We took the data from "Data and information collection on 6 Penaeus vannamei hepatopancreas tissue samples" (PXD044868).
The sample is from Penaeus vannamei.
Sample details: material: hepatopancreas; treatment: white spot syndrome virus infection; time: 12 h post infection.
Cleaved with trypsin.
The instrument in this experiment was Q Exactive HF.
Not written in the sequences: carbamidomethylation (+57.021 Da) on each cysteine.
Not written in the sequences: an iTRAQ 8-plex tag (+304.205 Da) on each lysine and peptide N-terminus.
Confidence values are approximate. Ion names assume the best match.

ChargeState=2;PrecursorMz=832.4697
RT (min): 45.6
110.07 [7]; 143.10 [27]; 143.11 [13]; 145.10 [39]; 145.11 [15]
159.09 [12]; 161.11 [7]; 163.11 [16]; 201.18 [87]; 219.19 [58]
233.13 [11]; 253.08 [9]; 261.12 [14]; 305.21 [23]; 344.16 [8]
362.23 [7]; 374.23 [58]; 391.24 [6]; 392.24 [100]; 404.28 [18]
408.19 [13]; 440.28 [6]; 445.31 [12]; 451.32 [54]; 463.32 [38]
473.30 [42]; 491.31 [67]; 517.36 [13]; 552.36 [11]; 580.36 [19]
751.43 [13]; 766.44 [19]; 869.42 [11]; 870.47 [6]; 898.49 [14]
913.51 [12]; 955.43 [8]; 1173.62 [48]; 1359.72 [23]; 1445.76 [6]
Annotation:
ion	m/z
y1+	451.32
y2+	580.36
y3+	766.44
y4+	913.51
y6+	1173.62
b1+	392.24
b2+	491.31
b4+	751.43
b5+	898.49
b2-H2O+	473.30
a2+	463.32
int PY-CO	233.13
int PY	261.12
int PYF	408.19
immonium W	159.09
intact tag	305.21
ID: SVPYFWEK - 0.99
Modifications: only the fixed ones; Chemical formula: C67[13C]14H118N16[15N]2O19; Mass error: +1.0 ppm; Cleavages seen: 6 of 7